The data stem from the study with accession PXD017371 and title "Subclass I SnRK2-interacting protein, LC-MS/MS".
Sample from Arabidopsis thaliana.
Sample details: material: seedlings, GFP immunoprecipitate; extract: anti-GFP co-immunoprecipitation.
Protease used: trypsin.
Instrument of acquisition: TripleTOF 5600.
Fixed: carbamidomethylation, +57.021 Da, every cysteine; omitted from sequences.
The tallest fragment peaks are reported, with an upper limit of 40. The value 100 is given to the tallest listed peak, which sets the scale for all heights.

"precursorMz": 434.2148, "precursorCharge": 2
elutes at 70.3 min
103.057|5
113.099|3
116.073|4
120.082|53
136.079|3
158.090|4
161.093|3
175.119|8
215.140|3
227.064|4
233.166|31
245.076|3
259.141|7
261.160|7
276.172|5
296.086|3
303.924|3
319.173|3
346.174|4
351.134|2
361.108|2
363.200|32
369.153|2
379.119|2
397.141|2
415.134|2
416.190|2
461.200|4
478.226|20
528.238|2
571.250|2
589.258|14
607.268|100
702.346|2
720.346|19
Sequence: FIEDSTR [confident]
Molecular formula: C37H58N10O14
Matched intensity: 87%
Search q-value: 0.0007
Observed mass: 866.415 Da
Order taken from the database: none
Interpreted peaks: 120.082 (F immonium) | 158.090 (y1-NH3) | 175.119 (y1) | 227.064 (int. ED-H2O) | 233.166 (a2) | 245.076 (int. ED) | 259.141 (y2-NH3) | 261.160 (b2) | 276.172 (y2) | 346.174 (y3-NH3) | 363.200 (y3) | 461.200 (y4-NH3) | 478.226 (y4) | 589.258 (y5-H2O) | 607.268 (y5) | 702.346 (y6-H2O) | 720.346 (y6)